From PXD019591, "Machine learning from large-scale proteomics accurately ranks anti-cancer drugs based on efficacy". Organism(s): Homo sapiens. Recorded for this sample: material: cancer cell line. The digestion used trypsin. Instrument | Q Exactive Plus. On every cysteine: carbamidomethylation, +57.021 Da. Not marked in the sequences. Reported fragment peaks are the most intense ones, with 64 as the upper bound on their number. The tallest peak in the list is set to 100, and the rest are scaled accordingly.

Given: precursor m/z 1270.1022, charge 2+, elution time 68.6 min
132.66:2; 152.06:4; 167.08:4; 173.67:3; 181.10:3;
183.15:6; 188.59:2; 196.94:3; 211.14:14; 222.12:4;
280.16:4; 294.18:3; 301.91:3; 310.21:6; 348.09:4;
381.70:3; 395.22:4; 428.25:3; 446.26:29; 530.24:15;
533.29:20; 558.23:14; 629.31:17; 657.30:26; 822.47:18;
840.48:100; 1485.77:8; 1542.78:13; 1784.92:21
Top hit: T[+79.9663]PS[+79.9663]PLVLEGTIEQSSPPLSPTTK
Probability: 90%
Theoretical neutral mass: 2538.1907 Da; Error: -0.3 ppm; Intensity explained: 81%; Protein match: Lymphocyte-specific protein 1 (LSP1, P33241); Measured neutral mass: 2538.190 Da; Residues the ladder does not order: T1-V6, L7-E8, T10-S15, P16-L18, P20-K23
Annotation:
b2-H3PO4	181.10
int PL-CO	183.15
int PL	211.14
int PLV	310.21
b3-H3PO4	348.09
int SPPL	395.22
y4-H2O	428.25
y4	446.26
y5	533.29
b5-H3PO4	558.23
b6-H3PO4	657.30
y8-H2O	822.47
y8	840.48
y14	1485.77
y15	1542.78
y17	1784.92